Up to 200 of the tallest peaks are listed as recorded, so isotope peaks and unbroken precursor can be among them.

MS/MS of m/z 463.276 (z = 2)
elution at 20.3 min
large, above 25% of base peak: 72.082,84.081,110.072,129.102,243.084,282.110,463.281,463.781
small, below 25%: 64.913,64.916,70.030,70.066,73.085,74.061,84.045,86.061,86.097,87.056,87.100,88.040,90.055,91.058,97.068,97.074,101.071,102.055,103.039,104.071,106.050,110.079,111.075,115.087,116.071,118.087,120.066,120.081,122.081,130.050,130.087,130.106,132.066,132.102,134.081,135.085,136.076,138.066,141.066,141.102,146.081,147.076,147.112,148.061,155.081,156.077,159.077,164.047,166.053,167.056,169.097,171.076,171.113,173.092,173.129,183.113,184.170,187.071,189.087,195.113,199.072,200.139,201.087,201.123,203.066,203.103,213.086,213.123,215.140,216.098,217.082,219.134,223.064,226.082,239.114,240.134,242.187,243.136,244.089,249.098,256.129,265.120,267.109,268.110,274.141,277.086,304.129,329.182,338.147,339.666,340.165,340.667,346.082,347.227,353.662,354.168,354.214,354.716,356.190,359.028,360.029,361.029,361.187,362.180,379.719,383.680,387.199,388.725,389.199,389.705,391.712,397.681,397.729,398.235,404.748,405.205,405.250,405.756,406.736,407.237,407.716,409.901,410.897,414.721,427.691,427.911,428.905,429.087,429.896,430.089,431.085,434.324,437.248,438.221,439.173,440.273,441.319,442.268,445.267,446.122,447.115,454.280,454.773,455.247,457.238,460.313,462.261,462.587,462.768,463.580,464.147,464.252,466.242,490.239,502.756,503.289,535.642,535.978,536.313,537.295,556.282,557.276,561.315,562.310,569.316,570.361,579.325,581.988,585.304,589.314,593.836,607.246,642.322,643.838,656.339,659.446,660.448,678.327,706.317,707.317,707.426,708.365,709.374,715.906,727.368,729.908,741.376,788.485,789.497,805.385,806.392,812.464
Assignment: HEAKIKSL
How sure: firm, 99%
Other possibilities: -
Modified residues: none | Molecular formula: C41H72N12O12 | Backbone bonds with an ion: 7 of 7 | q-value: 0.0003
Marked peaks:
- 84.045: Imm-E-H2O
- 84.081: Imm-K-NH3
- 86.097: Imm-L/I
- 87.100: Imm-L/I isotope
- 102.055: Imm-E
- 110.072: Imm-H
- 111.075: Imm-H isotope
- 132.102: y1+
- 201.123: y2-H2O+
- 219.134: y2+
- 239.114: a2+
- 249.098: b2-H2O+
- 267.109: b2+
- 268.110: b2+ isotope
- 329.182: int EAK
- 338.147: b3+
- 347.227: y3+
- 354.214: b6++
- 354.716: b6++ isotope
- 388.725: b7-H2O++
- 397.729: b7++
- 441.319: int AKIK
- 442.268: int EAKI
- 460.313: y4+
- 466.242: b4+
- 561.315: b5-H2O+
- 579.325: b5+
- 659.446: y6+
- 660.448: y6+ isotope
- 707.426: b6+
- 788.485: y7+

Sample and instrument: The specimen is from Homo sapiens. Experimental condition: strain: HMy2.C1R transfected with HLA-B*40:02; material: B lymphoblastoid cells; extract: HLA class I-bound peptides (W6/32 immunoaffinity, acid elution). Digestion enzyme: none used. The spectra come from Q Exactive, and fragmentation was by HCD.